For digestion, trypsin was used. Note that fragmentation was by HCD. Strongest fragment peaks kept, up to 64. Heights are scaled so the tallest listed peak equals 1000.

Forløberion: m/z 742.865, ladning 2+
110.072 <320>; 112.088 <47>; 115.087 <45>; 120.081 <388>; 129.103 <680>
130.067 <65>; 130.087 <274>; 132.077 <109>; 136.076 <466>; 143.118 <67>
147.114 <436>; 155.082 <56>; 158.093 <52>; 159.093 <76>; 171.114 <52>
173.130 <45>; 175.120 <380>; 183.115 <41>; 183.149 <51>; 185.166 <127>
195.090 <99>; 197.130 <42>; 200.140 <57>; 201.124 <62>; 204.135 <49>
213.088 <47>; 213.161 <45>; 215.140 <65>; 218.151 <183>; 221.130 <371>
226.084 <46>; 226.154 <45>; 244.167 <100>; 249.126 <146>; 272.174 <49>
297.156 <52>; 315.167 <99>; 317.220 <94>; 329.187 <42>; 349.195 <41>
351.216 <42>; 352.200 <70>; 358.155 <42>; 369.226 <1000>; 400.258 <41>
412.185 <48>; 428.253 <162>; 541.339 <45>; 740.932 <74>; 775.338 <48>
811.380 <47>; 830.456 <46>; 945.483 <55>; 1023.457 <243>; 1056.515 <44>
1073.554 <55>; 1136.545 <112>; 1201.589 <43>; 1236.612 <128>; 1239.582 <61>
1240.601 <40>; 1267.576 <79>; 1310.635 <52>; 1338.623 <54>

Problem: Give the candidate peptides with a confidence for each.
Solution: TFYQDRPDIMAK 99%

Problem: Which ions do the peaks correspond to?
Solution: 129.103 y1-H2O, 136.076 Imm-Y, 147.114 y1, 120.081 Imm-F, 221.130 a2, 130.087 y1-NH3, 1023.457 b8, 218.151 y2, 249.126 b2, 1236.612 y10, 1136.545 b9, 1267.576 b10, 201.124 y2-NH3, 1239.582 a10, 200.140 y2-H2O, 945.483 y8, 1073.554 y9, 1338.623 b11, 1310.635 a11, 412.185 b3, 213.088 int. PD, 112.088 Imm-R-NH3, 811.380 b6, 830.456 y7, 1056.515 y9-NH3, 349.195 y3

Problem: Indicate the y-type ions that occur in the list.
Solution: y1, y2, y3, y7, y8, y9 and y10.

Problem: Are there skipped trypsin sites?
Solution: No missed cleavages.

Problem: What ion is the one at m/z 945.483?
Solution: m/z: 945.483 | Ion: y8 | Description: the last 8 residues (DRPDIMAK), charge 1+

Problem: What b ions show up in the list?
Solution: b2, b3, b6, b8, b9, b10 and b11.